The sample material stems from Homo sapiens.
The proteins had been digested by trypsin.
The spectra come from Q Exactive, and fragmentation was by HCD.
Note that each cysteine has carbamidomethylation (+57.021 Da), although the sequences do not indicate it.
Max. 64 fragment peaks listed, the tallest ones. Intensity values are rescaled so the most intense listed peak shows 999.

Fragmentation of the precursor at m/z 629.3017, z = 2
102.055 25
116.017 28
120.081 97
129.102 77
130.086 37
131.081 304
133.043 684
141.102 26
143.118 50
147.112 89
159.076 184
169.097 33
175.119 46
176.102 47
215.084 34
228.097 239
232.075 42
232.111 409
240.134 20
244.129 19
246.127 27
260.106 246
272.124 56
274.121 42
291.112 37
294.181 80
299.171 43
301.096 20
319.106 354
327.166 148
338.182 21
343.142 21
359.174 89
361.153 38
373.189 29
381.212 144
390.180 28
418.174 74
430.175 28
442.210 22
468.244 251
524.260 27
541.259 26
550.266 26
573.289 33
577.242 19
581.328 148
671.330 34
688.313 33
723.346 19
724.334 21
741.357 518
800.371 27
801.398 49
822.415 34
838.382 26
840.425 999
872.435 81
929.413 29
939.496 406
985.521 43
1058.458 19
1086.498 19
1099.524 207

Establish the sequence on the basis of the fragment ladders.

The precursor m/z of 629.3017 at charge 2+ translates to a neutral mass of 1256.589 Da.

From the C-terminus, the y series, with water plus one proton (19.018) as its origin:
y1 147.112: +128.094 = K
y2 294.181: +147.069 = F
y3 381.212: +87.031 = S
y4 468.244: +87.032 = S
y5 581.328: +113.084 = L/I
y6 741.357: +160.029 = C(+57.02)
y7 840.425: +99.068 = V
y8 939.496: +99.071 = V
y9 1099.524: +160.028 = C(+57.02)
Going from the last y ion to the whole peptide (MH+): 158.07 = possibly A + S, or G + T

For the b series, read from the N-terminus and start from a proton (1.007):
b2 159.076: +158.069 = possibly A + S, or G + T
b3 319.106: +160.030 = C(+57.02)
b4 418.174: +99.068 = V

That gives [158.069 Da]CVVCLSSFK; these steps do not settle the rest. Any L could be I.

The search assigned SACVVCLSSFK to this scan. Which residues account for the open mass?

158.069 Da is SA, whose residues add up to 158.069.
The whole peptide comes to 1256.589 Da, against 1256.589 measured.

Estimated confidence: secure, 99%
Fragment assignments:
147.112: y1 +K
294.181: y2 +F
381.212: y3 +S
468.244: y4 +S
581.328: y5 +L
741.357: y6 +C
840.425: y7 +V
939.496: y8 +V
1099.524: y9 +C
550.266: y9++
159.076: b2 +SA
319.106: b3 +C
418.174: b4 +V
129.102: y1-H2O
130.086: y1-NH3
723.346: y6-H2O
724.334: y6-NH3
822.415: y7-H2O
541.259: y9-H2O++
301.096: b3-H2O
131.081: a2
291.112: a3
390.180: a4
232.075: internal AC
232.111: internal CV-CO
246.127: internal CL-CO
260.106: internal CV
274.121: internal CL
343.142: internal CLS-H2O
359.174: internal CVV
361.153: internal CLS
373.189: internal VCL
120.081: imm(F)
133.043: imm(C(cam))
Further peaks fit a co-eluting peptide: EAEEEFWYR [z=2] - y1 175.119, y2 338.182, y3 524.260, y4 671.330, y5 800.371, y6 929.413, y7 1058.458